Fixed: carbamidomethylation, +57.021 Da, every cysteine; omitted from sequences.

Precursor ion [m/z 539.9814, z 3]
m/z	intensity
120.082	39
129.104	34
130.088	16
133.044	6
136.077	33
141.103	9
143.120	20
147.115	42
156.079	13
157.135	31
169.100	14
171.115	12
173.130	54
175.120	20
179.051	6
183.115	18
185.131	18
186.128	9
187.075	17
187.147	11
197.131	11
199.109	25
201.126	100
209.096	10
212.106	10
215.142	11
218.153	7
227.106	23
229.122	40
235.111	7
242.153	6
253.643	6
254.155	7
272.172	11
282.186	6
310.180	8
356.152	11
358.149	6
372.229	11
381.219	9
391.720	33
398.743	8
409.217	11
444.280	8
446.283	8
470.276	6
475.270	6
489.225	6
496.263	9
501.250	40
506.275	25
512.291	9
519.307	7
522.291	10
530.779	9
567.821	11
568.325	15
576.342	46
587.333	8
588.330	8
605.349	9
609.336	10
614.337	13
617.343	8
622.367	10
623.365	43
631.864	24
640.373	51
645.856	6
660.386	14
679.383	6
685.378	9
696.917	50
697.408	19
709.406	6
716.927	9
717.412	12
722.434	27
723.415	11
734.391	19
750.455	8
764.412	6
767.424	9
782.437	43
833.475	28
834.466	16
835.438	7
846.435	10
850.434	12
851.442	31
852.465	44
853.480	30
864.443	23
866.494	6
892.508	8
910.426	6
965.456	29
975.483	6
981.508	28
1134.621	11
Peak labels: y1 = 147.115 | y4 = 444.280 | y8 = 833.475 | y11 = 1134.621 | y12^2 = 617.343 | y14^2 = 709.406 | b2 = 201.126 | y1-H2O = 129.104 | y1-NH3 = 130.088 | b2-H2O = 183.115 | b8-H2O = 767.424 | a2 = 173.130
Peptide call: SILAVSDVSSSKPSIK
How sure: 0.75
Lower-ranked matches: n/a
Measured neutral mass: 1616.922 Da

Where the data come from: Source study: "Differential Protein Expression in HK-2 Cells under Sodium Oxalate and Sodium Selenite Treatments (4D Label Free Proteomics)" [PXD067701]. Organism(s): Homo sapiens. The protein sample was treated with trypsin for digestion. MS instrument: Q Exactive | fragmentation: HCD.